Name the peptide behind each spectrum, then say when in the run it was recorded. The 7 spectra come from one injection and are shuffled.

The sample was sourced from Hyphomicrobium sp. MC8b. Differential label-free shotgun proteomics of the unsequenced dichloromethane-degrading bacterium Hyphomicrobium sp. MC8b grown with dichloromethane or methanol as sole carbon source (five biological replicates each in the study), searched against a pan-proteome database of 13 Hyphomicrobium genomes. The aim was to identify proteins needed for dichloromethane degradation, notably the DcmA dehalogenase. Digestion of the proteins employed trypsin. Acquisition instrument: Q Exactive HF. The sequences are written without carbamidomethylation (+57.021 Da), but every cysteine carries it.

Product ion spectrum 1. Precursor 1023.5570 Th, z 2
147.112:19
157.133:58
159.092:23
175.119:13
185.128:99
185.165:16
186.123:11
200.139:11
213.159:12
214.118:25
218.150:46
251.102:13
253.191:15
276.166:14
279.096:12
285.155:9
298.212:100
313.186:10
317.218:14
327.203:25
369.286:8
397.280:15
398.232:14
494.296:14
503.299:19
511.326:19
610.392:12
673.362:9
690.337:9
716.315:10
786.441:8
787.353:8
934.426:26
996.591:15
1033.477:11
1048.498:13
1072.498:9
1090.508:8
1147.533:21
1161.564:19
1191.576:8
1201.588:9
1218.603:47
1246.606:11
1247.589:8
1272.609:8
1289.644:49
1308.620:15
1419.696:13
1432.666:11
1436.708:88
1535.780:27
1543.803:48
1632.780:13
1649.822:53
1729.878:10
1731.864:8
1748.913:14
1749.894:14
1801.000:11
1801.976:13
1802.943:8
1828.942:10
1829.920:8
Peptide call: AILVNVFAGINRCDWVAK
Estimated probability: 0.90
Next best: none in contention
Annotated peaks: b3 298.212, b2 185.128, y12 1436.708, a2 157.133, y14 1649.822, y11 1289.644, b14 1543.803, y10 1218.603, y2 218.150, y13 1535.780, internal VN 214.118, internal LVN 327.203, imm(W) 159.092, y1 147.112, y4 503.299, b5 511.326, internal LV-CO 185.165, b4 397.280, b5-NH3 494.296, y3 317.218, y14-NH3 1632.780, y8 1048.498, b6 610.392, internal LV 213.159, y2-H2O 200.139, internal VN-CO 186.123, b16 1828.942, internal VNV 313.186, b15 1729.878, internal GIN 285.155, y10-NH3 1201.588, a4 369.286, y15-NH3 1731.864, y11-NH3 1272.609
RT (min): 79.6

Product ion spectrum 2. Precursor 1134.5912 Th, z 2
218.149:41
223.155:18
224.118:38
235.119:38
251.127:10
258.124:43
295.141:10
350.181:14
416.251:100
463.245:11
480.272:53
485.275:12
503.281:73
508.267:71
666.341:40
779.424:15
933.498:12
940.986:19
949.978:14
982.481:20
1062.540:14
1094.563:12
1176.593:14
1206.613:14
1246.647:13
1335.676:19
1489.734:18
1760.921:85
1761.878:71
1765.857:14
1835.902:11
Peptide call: WAIHPSQIELANEIYSPTAK
Estimated probability: 0.99
Next best: none in contention
Annotated peaks: y4 416.251, y16 1760.921, y5 503.281, b4 508.267, a4 480.272, b2 258.124, y2 218.149, y6 666.341, internal HP 235.119, y17-NH3²⁺ 940.986, y12 1335.676, b13 1489.734, y7 779.424, y11 1206.613, b9 1062.540, b15 1765.857, b11 1246.647, y5-H2O 485.275, b8 933.498, b16-NH3 1835.902
RT (min): 71.9

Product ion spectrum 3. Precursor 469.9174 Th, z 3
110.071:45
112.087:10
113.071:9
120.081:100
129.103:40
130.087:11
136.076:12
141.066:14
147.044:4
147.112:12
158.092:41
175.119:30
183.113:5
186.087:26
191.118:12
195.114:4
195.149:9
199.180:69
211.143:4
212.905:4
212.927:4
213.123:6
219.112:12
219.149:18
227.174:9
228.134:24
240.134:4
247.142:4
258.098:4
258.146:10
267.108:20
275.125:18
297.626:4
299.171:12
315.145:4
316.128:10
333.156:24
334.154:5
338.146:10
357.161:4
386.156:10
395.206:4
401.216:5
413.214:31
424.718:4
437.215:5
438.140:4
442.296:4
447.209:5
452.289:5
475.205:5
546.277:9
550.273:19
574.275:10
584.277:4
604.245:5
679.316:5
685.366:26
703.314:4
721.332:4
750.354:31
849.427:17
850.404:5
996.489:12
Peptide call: LLNAFVAEHHEK
Estimated probability: 0.99
Next best: none in contention
Annotated peaks: imm(F) 120.081, a2 199.180, imm(H) 110.071, internal NA-CO 158.092, y1-H2O 129.103, y6 750.354, y3 413.214, internal NA 186.087, internal NAF 333.156, internal LN 228.134, internal EH 267.108, y4 550.273, internal FV-CO 219.149, internal HH 275.125, y7 849.427, internal LNA 299.171, y8 996.489, y1 147.112, internal AF 219.112, internal AF-CO 191.118, y1-NH3 130.087, internal AEH 338.146, y2-H2O 258.146, b2 227.174, internal AEHH 475.205, y5 679.316, internal VAEH 437.215, internal FV 247.142, y3-H2O 395.206
RT (min): 27.8

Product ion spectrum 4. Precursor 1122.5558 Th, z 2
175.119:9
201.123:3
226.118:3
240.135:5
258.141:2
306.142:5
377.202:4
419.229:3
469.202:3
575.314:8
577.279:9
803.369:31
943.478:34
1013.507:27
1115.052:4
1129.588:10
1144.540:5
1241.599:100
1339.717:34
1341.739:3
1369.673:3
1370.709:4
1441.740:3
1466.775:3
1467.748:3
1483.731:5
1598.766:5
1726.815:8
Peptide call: VTGFLGADNKPMPIPEAEAMR
Estimated probability: 0.90
Next best: none in contention
Annotated peaks: y11 1241.599, y7 803.369, y9 1013.507, y5 577.279, y1 175.119, b6 575.314, y16 1726.815, b3-H2O 240.135, y14 1598.766, internal TGF 306.142, y10 1144.540, y13 1483.731, y3 377.202, b14 1441.740, internal TGFL 419.229, y12 1369.673, b2 201.123, b3 258.141
RT (min): 66.1

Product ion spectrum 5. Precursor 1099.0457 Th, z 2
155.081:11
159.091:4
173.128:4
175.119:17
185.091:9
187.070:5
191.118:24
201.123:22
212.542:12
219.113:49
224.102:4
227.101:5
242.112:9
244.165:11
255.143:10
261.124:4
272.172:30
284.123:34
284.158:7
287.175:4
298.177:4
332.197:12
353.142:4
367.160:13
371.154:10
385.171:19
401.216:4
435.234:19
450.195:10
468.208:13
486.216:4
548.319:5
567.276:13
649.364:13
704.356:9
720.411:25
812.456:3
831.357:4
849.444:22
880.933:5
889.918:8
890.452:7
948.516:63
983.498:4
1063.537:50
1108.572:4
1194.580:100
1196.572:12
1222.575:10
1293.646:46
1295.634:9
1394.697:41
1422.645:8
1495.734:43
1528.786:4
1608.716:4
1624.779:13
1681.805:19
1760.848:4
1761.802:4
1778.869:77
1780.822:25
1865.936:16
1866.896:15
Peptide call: FAIAP[+15.9949]GETTVMDVEATLYPR
Estimated probability: 0.99
Next best: none in contention
Annotated peaks: y10 1194.580, y8 948.516, y9 1063.537, b2 219.113, y11 1293.646, y13 1495.734, y12 1394.697, y2 272.172, y6 720.411, a2 191.118, y7 849.444, internal TV 201.123, y15 1681.805, y3 435.234, y1 175.119, y14 1624.779, y5 649.364, b3 332.197, y2-NH3 255.143, internal AP[+15.9949]GE 371.154, internal AP[+15.9949] 185.091, internal AP[+15.9949]G 242.112, internal GE 187.070, y4 548.319, internal YP 261.124, internal TV-CO 173.128, internal IAP[+15.9949] 298.177
RT (min): 83.3

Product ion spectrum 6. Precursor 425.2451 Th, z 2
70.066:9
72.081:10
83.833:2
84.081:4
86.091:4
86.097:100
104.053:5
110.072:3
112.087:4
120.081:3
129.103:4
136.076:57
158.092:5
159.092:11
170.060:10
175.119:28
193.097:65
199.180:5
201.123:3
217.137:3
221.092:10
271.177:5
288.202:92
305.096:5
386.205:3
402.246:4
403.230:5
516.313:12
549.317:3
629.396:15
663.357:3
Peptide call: GYIIDLR
Estimated probability: 0.98
Next best: none in contention
Annotated peaks: imm(L/I) 86.097, y2 288.202, a2 193.097, imm(Y) 136.076, y1 175.119, y5 629.396, y4 516.313, b2 221.092, y1-NH3 158.092, y3 403.230, y2-NH3 271.177, imm(R-NH3) 112.087, y3-NH3 386.205
RT (min): 58.5

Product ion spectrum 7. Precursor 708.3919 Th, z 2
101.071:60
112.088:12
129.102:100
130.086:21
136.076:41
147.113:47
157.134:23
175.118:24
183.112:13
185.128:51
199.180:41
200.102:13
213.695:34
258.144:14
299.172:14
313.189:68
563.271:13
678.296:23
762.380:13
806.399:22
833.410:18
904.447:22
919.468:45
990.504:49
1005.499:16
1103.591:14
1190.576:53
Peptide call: LAQLALKDTDAEK
Estimated probability: 0.99
Next best: none in contention
Annotated peaks: y1-H2O 129.102, b3 313.189, imm(Q) 101.071, b2 185.128, y9 990.504, y1 147.113, y8 919.468, a2 157.134, y6 678.296, y7 806.399, y1-NH3 130.086, y2-H2O 258.144, y10 1103.591, y5 563.271, internal AQ 200.102
RT (min): 32.1